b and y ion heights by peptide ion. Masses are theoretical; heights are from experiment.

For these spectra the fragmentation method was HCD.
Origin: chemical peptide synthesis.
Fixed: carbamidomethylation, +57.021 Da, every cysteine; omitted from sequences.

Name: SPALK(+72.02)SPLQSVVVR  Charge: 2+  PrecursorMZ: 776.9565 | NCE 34
175.1190 24 y1
185.0921 23 b2
256.1292 50 b3
274.1874 4 y2
369.2133 16 b4
373.2558 6 y3
541.2980 5 b10²⁺
559.3562 5 y5
569.3293 8 b5
656.3614 3 b6
687.4148 5 y6
800.4988 3 y7
897.5516 69 y8
984.5837 100 y9
1081.5887 7 b10
1184.6997 61 y10
1297.7838 17 y11
1368.8209 15 y12

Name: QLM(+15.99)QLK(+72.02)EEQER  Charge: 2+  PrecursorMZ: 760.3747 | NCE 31
175.1190 53 y1
242.1499 13 b2
304.1616 10 y2
389.1853 29 b3
432.2201 29 y3
502.2564 7 y7²⁺
561.2627 31 y4
673.3188 11 b10²⁺
690.3053 62 y5
696.3454 8 y10²⁺
890.4214 100 y6
1003.5055 53 y7
1131.5641 40 y8
1278.5995 14 y9

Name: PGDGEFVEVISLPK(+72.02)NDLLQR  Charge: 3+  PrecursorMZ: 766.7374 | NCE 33
155.0815 1 b2
175.1190 7 y1
270.1085 3 b3
303.1775 4 y2
327.1299 2 b4
416.2616 5 y3
456.1725 10 b5
479.7694 1 y7²⁺
528.2958 41 y8²⁺
529.3456 11 y4
584.8379 3 y9²⁺
603.2409 11 b6
628.3539 1 y10²⁺
644.3726 4 y5
702.3093 14 b7
758.4155 17 y6
831.3519 38 b8
930.4203 25 b9
958.5316 11 y7
986.5411 1 y16²⁺
1043.5044 4 b10
1055.5844 100 y8
1130.5364 3 b11
1168.6685 6 y9
1243.6205 1 b12
1255.7004 16 y10
1368.7845 2 y11
1467.8529 1 y12

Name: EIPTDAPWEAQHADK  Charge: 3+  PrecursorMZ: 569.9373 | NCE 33
147.1128 39 y1
235.6215 3 y4²⁺
243.1339 21 b2
262.1397 34 y2
333.1768 23 y3
335.1694 5 y6²⁺
470.2358 38 y4
492.7303 4 y8²⁺
541.2567 93 y9²⁺
576.7753 30 y10²⁺
598.2944 17 y5
634.2888 10 y11²⁺
669.3315 55 y6
684.8126 21 y12²⁺
733.3389 22 y13²⁺
781.3495 8 b14²⁺
798.3741 50 y7
984.4534 36 y8
1081.5061 100 y9
1152.5432 16 y10
1267.5702 24 y11
1368.6179 10 y12

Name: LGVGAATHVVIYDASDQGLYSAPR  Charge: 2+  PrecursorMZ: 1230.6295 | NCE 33
175.1190 25 y1
272.1717 20 y2
343.2088 8 y3
593.3042 11 y5
707.3835 73 b8
806.4519 73 b9
891.4683 92 y8
905.5203 39 b10
945.9709 11 y17²⁺
1006.4952 10 y9
1018.6044 24 b11
1093.5272 18 y10
1164.5643 83 y11
1279.5913 34 y12
1442.6547 96 y13
1555.7388 73 y14
1654.8071 100 y15
1753.8755 46 y16
1754.8708 39 b18
1890.9344 24 y17
1991.9822 13 y18

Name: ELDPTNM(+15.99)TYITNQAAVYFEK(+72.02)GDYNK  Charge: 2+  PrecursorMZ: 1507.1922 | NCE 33
147.1128 19 y1
261.1557 42 y2
424.2191 44 y3
539.2460 25 y4
596.2675 100 y5
796.3835 84 y6
817.3397 18 b7
925.4261 58 y7
1072.4945 67 y8
1235.5579 65 y9

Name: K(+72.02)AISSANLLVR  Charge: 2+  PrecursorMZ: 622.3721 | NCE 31
175.1190 39 y1
272.1605 66 b2
274.1874 7 y2
385.2445 41 b3
387.2714 5 y3
472.2766 7 b4
500.3555 4 y4
559.3086 1 b5
614.3984 10 y5
630.3457 1 b6
685.4355 15 y6
772.4676 24 y7
859.4996 100 y8
970.5568 2 b9
972.5837 66 y9
1043.6207 24 y10

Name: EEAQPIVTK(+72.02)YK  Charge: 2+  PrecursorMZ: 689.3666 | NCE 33
147.1128 4 y1
259.0925 19 b2
310.1761 7 y2
330.1296 6 b3
458.1881 2 b4
460.7762 8 y7²⁺
510.2922 11 y3
611.3399 22 y4
710.4083 23 y5
823.4924 7 y6
920.5452 100 y7
1048.6038 3 y8
1119.6409 5 y9

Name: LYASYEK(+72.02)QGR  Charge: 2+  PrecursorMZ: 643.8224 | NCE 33
175.1190 17 y1
232.1404 5 y2
277.1547 34 b2
345.1825 1 y5²⁺
348.1918 5 b3
360.1990 7 y3
426.7141 3 y6²⁺
435.2238 2 b4
560.3151 18 y4
689.3577 23 y5
852.4210 26 y6
939.4531 56 y7
1010.4902 100 y8
1173.5535 14 y9